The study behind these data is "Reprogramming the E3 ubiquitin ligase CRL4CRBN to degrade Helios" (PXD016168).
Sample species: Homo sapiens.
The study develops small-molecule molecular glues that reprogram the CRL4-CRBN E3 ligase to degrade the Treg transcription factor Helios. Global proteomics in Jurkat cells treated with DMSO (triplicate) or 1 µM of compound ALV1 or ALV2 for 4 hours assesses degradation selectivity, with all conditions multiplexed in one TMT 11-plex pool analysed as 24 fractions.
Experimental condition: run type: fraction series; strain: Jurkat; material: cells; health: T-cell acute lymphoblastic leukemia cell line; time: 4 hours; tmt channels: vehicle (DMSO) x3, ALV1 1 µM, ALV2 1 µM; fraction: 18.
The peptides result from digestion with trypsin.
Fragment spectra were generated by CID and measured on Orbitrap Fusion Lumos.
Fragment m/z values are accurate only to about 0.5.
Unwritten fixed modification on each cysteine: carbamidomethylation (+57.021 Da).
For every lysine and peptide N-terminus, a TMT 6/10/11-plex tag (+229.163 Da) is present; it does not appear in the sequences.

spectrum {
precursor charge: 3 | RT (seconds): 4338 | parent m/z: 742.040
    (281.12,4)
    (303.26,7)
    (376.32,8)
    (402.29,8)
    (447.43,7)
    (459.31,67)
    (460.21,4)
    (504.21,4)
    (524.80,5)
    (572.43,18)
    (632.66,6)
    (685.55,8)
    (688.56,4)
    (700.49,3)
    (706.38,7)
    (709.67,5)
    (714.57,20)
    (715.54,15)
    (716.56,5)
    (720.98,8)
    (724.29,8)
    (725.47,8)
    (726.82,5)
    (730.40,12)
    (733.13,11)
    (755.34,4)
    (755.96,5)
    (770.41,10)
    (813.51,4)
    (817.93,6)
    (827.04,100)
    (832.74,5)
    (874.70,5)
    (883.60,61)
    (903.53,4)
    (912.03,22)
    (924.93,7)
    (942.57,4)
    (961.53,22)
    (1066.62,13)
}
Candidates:
1. QGEGNSTYSEEQLLGVQR [99%]
Theoretical neutral mass: 2223.0970 Da
Matched intensity: 69%
Backbone bonds with an ion: 9 of 17
Protein: DnaJ homolog subfamily C member 18 (DNAJC18, Q9H819)
Neutral mass: 2223.098 Da
Residues the ladder does not order: Q1-T7, S9-E10, Q17-R18
Matched peaks: 303.26 y2+; 402.29 y3+; 459.31 y4+; 460.21 y4+ 13C; 572.43 y5+; 685.55 y6+; 706.38 b11++; 770.41 b12++; 813.51 y7+; 817.93 b13-H2O++; 827.04 b13++; 883.60 b14++; 903.53 b7+; 912.03 b15++; 942.57 y8+; 961.53 b16++; 1066.62 b8+